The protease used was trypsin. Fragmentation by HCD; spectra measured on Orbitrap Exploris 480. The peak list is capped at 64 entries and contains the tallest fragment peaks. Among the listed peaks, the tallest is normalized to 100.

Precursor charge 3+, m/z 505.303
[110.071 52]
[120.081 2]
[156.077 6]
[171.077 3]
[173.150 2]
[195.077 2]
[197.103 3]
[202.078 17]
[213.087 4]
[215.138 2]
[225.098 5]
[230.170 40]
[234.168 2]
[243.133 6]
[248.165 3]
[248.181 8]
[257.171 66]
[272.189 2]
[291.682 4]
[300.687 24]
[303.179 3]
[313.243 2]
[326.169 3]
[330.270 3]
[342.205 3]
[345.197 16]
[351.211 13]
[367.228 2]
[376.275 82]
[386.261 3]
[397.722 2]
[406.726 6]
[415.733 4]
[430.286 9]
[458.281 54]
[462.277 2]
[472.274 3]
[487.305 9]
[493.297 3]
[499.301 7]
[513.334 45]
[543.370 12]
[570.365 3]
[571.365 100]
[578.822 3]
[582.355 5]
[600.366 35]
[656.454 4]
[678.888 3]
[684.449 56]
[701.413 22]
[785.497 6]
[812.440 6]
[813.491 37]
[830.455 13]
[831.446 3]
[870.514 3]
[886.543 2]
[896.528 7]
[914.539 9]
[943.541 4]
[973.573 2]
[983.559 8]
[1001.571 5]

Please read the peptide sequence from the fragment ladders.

The 3+ precursor at m/z 505.303 corresponds to a neutral mass of 1512.887 Da.

For the y series, read from the C-terminus and start from water plus a proton (19.018):
y1 376.275: +357.257 = K(+229.16)
y2 513.334: +137.059 = H
y3 600.366: +87.032 = S
y4 701.413: +101.047 = T
y5 830.455: +129.042 = E
y6 943.541: +113.086 = L/I
Step from the last y ion to MH+: 570.35 = a stretch that the mass alone does not identify

b series, reading in from the N-terminus, initial value a proton (1.007):
b1 345.197: +344.190 = D with the terminal +229.16
b2 458.281: +113.084 = L/I
b3 571.365: +113.084 = L/I
b4 684.449: +113.084 = L/I
b5 813.491: +129.042 = E
b6 914.539: +101.048 = T
b7 1001.571: +87.032 = S
MH+ - H2O - last b ion: 494.31 = perhaps H + K(+229.16) (order unknown)

Answer: the peptide is [TMT6plex]-DLILETSHK[TMT6plex], with calculated mass 1512.892 Da. Caveat: nothing in these steps tells L from I.

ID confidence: 99%
Labelled peaks: 376.275 y(1); 513.334 y(2); 257.171 y(2)^2; 600.366 y(3); 300.687 y(3)^2; 701.413 y(4); 351.211 y(4)^2; 830.455 y(5); 415.733 y(5)^2; 943.541 y(6); 472.274 y(6)^2; 345.197 b(1); 458.281 b(2); 571.365 b(3); 684.449 b(4); 813.491 b(5); 914.539 b(6); 1001.571 b(7); 582.355 y(3)-18; 291.682 y(3)-18^2; 342.205 y(4)-18^2; 812.440 y(5)-18; 406.726 y(5)-18^2; 896.528 b(6)-18; 983.559 b(7)-18; 430.286 a(2); 543.370 a(3); 656.454 a(4); 785.497 a(5); 886.543 a(6); 973.573 a(7); 499.301 p-18^3; 197.103 int. SH-28; 215.138 int. LE-28; 225.098 int. SH; 243.133 int. LE; 110.071 immonium H; 230.170 intact tag